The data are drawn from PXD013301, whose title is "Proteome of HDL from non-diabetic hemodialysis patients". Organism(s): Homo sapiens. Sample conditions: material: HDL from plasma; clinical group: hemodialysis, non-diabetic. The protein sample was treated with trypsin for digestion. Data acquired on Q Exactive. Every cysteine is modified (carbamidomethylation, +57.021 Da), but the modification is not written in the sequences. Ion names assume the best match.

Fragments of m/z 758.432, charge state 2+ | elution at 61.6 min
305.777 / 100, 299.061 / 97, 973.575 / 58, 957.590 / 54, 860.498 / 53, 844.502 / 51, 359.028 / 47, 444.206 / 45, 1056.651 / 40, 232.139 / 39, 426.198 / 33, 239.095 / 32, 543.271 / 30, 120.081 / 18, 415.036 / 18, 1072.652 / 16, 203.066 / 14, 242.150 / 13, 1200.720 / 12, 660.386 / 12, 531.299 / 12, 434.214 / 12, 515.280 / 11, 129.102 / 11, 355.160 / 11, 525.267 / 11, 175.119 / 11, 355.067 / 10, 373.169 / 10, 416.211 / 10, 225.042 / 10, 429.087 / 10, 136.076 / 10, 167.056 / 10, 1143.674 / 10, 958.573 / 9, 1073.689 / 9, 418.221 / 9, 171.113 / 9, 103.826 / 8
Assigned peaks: y1 +R at 175.119, y2 +G at 232.139, y3 +W[+15.9949] at 434.214, y5 +LL at 660.386, y7 +SL at 860.498, y8 +I at 973.575, y9 +V at 1072.652, y10 +A at 1143.674, y11 +G at 1200.720, b2 +SD at 203.066, b4 +LG at 373.169, b5 +A at 444.206, b6 +V at 543.271, b4-H2O at 355.160, b5-H2O at 426.198, b6-H2O at 525.267, a5 at 416.211, a6 at 515.280, int LGA at 242.150
Assignment: SDLGAVISLLLW[+15.9949]GR - 0.60; alternatively another sequence or form - 0.40